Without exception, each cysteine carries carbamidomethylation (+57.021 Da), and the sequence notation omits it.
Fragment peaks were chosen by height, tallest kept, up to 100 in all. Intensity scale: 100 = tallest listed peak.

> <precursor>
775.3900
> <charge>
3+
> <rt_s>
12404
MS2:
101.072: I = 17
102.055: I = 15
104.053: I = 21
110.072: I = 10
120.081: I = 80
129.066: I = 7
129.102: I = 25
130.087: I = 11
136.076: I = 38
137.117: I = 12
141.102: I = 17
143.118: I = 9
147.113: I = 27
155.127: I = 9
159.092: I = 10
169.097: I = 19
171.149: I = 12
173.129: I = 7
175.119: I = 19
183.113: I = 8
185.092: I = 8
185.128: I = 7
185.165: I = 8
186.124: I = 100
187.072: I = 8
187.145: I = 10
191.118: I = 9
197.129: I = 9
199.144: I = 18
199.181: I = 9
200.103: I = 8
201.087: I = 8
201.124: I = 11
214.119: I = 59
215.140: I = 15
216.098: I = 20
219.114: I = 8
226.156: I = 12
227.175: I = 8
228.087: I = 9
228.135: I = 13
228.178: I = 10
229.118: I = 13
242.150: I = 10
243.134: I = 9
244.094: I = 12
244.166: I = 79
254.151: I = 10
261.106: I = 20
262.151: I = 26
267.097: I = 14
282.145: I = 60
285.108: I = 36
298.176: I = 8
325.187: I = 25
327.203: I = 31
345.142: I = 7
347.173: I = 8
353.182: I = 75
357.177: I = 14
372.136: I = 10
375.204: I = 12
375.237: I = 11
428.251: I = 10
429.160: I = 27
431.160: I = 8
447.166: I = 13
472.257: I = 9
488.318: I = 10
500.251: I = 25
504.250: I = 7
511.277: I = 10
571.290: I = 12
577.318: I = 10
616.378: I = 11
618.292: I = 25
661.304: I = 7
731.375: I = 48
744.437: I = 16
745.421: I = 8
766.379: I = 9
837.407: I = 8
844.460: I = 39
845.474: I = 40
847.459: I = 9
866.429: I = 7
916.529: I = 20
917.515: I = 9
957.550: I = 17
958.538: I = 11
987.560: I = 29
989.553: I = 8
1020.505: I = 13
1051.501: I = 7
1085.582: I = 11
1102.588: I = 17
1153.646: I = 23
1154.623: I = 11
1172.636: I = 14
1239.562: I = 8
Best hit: NVLTTFSQEMSQLILNEMPK picked at isotope +1
Confidence: 70%
Could also be: NVLTTFSQ[Deamidated]EMSQLILNEMPK 20%
The extra dalton could be deamidation or an isotope peak.
Protein: Probable ATP-dependent RNA helicase DDX60 (DDX60, Q8IY21) | Location: 4-23 | Protein's organism: Homo sapiens
Annotation (top candidate):
147.113: y1 +K
244.166: y2 +P
375.204: y3 +M
504.250: y4 +E
618.292: y5 +N
731.375: y6 +L
844.460: y7 +I
957.550: y8 +L
1172.636: y10 +SQ
214.119: b2 +NV
327.203: b3 +L
428.251: b4 +T
1020.505: b9
129.102: y1-H2O
130.087: y1-NH3
226.156: y2-H2O
1154.623: y10-H2O
186.124: a2
345.142: internal SQE
357.177: internal LNE
101.072: imm Q
102.055: imm E
104.053: imm M
120.081: imm F

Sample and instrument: Species: Homo sapiens. Sample conditions: material: prostate tissue, formalin-fixed paraffin-embedded; method: Super-SILAC spike-in standard, SAX fractionation, Q Exactive; extract: whole cell protein extract, FASP digest. Protein digestion was performed with trypsin. The technique used to fragment the peptides was HCD.